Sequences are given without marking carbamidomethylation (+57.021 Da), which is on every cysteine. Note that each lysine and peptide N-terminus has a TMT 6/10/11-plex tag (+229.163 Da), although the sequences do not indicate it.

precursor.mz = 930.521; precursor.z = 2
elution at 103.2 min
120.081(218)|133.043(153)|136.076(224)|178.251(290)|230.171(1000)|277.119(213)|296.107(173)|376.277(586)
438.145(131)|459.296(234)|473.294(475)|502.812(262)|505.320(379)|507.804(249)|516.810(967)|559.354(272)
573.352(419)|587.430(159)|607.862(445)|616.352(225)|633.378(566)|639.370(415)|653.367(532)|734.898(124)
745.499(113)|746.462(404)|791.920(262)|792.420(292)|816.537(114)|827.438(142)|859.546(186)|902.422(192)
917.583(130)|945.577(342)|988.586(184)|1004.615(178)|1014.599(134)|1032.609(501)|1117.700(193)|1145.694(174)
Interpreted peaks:
230.17: intact tag
376.28: y_1
902.42: b_6
Top hit: GW(+15.99)SPNDLLENLK (speculative, 25%); alternatively GWSP(+15.99)NDLLENLK (speculative, 15%)
The fragments leave the site open.
Measured neutral mass: 1859.027 Da

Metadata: The origin of the sample is Desulfitobacterium hafniense DCB-2. Sample conditions: strain: DCB-2; material: cells; extract: OFF-Gel peptide fraction; fraction: 02. The proteins had been digested by trypsin. MS/MS on Orbitrap Fusion Lumos, fragmentation by HCD.